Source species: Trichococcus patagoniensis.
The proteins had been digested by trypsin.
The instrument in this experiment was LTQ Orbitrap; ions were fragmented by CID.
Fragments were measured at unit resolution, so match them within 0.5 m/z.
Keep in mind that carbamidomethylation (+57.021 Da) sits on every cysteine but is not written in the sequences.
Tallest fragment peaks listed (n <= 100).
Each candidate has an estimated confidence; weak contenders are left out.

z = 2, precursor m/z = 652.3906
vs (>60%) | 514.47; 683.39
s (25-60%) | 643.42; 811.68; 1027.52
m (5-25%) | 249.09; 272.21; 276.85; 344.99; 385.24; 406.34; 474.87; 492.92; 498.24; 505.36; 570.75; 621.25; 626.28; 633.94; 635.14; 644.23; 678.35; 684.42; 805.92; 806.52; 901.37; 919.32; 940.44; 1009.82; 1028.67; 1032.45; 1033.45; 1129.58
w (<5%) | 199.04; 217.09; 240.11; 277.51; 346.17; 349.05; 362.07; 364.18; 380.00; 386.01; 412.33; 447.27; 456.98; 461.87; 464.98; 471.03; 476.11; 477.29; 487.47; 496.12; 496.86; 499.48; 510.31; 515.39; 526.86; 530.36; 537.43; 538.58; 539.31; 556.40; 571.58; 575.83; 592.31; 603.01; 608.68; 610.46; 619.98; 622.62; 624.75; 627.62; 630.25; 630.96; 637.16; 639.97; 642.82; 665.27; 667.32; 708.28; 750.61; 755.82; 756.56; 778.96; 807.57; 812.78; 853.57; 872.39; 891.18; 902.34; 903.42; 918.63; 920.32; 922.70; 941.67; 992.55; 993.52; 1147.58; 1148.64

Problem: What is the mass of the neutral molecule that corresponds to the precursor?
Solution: Multiplying (m/z − 1.00728) by 2 gives a neutral mass of 1302.767 Da.

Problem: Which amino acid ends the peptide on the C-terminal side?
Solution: R, arginine.

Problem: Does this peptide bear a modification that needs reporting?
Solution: The answer is no.

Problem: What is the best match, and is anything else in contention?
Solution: YISEKGKILPR (confident, 99%)

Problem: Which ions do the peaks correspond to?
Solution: 272.21 = y2; 385.24 = y3; 498.24 = y4; 626.28 = y5; 683.39 = y6; 811.68 = y7; 406.34 = y7++; 940.44 = y8; 1027.52 = y9; 514.47 = y9++; 570.75 = y10++; 276.85 = b2; 364.18 = b3; 621.25 = b5; 678.35 = b6; 806.52 = b7; 919.32 = b8; 1032.45 = b9; 1129.58 = b10; 901.37 = b8-H2O; 249.09 = a2; 643.42 = prec-H2O++; 684.42 = y6 M+1; 807.57 = b7 M+1; 812.78 = y7 M+1; 920.32 = b8 M+1; 1028.67 = y9 M+1; 1033.45 = b9 M+1